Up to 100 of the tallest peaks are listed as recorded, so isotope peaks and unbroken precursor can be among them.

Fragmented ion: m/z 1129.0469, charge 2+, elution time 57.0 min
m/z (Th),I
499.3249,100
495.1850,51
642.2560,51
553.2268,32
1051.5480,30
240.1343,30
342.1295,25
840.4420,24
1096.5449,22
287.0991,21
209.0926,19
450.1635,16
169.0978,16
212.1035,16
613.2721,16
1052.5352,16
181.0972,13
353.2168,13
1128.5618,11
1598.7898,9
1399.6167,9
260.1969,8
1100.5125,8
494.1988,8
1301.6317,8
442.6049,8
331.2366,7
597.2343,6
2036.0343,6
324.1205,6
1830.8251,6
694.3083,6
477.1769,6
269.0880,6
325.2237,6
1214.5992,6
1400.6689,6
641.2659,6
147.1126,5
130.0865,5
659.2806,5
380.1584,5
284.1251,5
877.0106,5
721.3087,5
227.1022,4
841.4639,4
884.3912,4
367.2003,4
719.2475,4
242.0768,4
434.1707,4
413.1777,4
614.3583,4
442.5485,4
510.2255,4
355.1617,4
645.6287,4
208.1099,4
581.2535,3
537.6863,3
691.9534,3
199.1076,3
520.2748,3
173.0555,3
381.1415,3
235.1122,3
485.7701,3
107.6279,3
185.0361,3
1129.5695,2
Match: QPDGNFPTVSYPNPEDPAALK - secure
Elemental formula: C101H149N25O34 | Theoretical neutral mass: 2256.0699 Da | Protein: Phosphoglucomutase (HMPREF9195_01812, A0AA87NTH3) | Observed mass: 2256.079 Da | Order not shown by the fragments: Q1-F6, P7-V9, P12-N13, P14-E15, P17-A18
Peak identities:
mz,ion
147.1126,y1+
260.1969,y2+
331.2366,y3+
499.3249,y5+
614.3583,y6+
840.4420,y8+
1051.5480,y10+
1214.5992,y11+
1301.6317,y12+
1598.7898,y15+
659.2806,b6+
130.0865,y1-NH3+
208.1099,b2-H2O+
209.0926,b2-NH3+
324.1205,b3-NH3+
380.1584,b4-H2O+
381.1415,b4-NH3+
494.1988,b5-H2O+
495.1850,b5-NH3+
641.2659,b6-H2O+
642.2560,b6-NH3+
1399.6167,b13-H2O+
169.0978,internal PA
173.0555,internal DG
181.0972,internal PT-H2O
199.1076,internal PT
212.1035,internal PN
227.1022,internal PE
240.1343,internal PAA
284.1251,internal DPA
287.0991,internal DGN
342.1295,internal PED
353.2168,internal PAAL
355.1617,internal DPAA
553.2268,internal PNPED
581.2535,internal PEDPAA

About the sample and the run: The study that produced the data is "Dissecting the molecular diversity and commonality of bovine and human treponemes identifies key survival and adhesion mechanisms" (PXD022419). Enzyme used for proteolysis: trypsin. The mass spectrometer was Q Exactive.